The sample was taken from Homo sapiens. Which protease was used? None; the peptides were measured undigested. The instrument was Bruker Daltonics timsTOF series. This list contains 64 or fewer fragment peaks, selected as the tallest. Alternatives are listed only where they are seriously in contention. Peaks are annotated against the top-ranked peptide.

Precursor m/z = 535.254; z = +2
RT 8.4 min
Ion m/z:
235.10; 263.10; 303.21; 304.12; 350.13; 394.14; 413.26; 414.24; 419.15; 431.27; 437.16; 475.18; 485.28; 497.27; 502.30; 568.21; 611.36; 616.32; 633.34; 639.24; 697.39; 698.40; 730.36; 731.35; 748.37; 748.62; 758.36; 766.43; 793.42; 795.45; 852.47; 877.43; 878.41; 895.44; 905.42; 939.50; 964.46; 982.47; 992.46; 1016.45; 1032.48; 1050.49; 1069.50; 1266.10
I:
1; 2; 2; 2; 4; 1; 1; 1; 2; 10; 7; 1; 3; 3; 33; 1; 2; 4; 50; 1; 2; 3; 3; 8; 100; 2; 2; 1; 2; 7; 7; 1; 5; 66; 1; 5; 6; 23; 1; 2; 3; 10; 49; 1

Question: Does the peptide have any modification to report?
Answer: No reportable modification.

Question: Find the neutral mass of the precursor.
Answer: Mass (neutral) 1068.493 Da, computed as (m/z − 1.00728) × 2.

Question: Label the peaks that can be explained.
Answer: 303.21 [y2+], 431.27 [y3+], 502.30 [y4+], 633.34 [y5+], 748.37 [y6+], 895.44 [y7+], 982.47 [y8+], 437.16 [b4+], 568.21 [b5+], 639.24 [b6+], 413.26 [y3-H2O+], 414.24 [y3-NH3+], 485.28 [y4-NH3+], 616.32 [y5-NH3+], 730.36 [y6-H2O+], 731.35 [y6-NH3+], 877.43 [y7-H2O+], 878.41 [y7-NH3+], 964.46 [y8-H2O+], 304.12 [b3-H2O+], 419.15 [b4-H2O+], 1069.50 [precursor+], 235.10 [int(SF)], 263.10 [int(FD)], 350.13 [int(SFD)], 394.14 [int(FDM)]

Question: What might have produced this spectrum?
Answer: SSFDMAQKR (firm)

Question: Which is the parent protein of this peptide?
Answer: Regulator of G-protein signaling 5 (RGS5, O15539), residues 149 to 157.